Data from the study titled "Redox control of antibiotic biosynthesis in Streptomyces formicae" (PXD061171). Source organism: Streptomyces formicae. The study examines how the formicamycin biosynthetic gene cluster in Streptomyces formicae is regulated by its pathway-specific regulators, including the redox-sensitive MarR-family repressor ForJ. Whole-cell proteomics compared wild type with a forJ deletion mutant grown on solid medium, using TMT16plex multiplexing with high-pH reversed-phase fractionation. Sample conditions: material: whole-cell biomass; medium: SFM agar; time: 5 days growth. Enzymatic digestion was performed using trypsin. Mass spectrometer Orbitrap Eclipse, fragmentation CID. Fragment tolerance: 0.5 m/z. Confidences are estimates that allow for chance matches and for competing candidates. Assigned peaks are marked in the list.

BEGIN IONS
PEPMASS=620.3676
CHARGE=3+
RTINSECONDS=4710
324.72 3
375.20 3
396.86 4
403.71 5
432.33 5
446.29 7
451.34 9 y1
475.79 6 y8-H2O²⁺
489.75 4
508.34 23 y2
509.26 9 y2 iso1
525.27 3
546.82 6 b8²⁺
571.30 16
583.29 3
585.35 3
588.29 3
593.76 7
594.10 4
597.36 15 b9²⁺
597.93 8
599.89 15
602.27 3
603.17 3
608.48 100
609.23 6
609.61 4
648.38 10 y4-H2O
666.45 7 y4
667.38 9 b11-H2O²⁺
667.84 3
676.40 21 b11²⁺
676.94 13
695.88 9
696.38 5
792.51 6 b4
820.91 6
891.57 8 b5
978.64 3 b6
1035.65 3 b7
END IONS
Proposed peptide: [TMTpro]-FNLIVSGGTGTGK[TMTpro]
Match confidence: confident
Calculated mass: 1858.0809 Da; Explained intensity: 36%; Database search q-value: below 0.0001; From protein: Type II/IV secretion system ATP hydrolase TadA/VirB11/CpaF, TadA subfamily (KY5_5140, A0A291QF25); Observed mass: 1858.081 Da; Residues the ladder does not order: F1-I4, G10-T11